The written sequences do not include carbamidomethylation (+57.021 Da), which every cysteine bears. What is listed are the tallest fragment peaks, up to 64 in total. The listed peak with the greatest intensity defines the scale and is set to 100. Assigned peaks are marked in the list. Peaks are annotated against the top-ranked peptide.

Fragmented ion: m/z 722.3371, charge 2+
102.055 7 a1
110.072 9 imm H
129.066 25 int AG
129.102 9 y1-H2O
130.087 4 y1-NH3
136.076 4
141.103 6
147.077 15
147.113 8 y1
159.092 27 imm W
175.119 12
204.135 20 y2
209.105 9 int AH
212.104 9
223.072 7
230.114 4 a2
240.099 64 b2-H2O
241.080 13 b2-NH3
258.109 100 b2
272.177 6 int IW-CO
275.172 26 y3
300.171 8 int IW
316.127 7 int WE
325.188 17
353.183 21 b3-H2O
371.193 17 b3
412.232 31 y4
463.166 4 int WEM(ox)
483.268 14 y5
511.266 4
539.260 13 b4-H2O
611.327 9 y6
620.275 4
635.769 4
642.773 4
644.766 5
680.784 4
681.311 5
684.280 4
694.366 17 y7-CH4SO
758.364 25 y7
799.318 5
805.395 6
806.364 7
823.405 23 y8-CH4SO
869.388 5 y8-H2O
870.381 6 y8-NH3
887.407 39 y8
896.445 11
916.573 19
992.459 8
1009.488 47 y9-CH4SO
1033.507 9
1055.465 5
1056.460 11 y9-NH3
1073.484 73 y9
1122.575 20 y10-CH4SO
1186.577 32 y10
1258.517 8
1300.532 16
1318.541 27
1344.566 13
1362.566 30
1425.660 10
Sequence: EQIWEM(ox)QAHAGK
Probability correct: 99%
Calculated monoisotopic mass: 1442.6612 Da | Intensity explained: 73% | Backbone bonds with an ion: 10 of 11 | Protein: Uncharacterized protein (SMACR_05559, A0A8S8ZTV1) | Location: 159-170 | Protein's organism: Sordaria macrospora | Order taken from the database: E1-Q2

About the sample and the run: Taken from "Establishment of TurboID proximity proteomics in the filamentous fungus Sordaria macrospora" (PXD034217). Sample origin: Sordaria macrospora. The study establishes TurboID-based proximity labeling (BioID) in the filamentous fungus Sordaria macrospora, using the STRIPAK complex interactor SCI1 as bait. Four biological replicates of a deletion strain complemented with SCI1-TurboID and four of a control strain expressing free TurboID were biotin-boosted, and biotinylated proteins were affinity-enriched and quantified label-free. Experimental condition: material: mycelium; medium: Sordaria Westergaard's medium with 50 nM biotin and 40 mg/L arginine; time: 4 days growth; treatment: biotin boost 10 µM, 30 min; extract: biotin affinity purification (Strep-Tactin). Cleaved with trypsin. MS/MS acquired on Q Exactive HF. Fragment m/z values are singly charged equivalents where a charge could be assigned, and as recorded otherwise.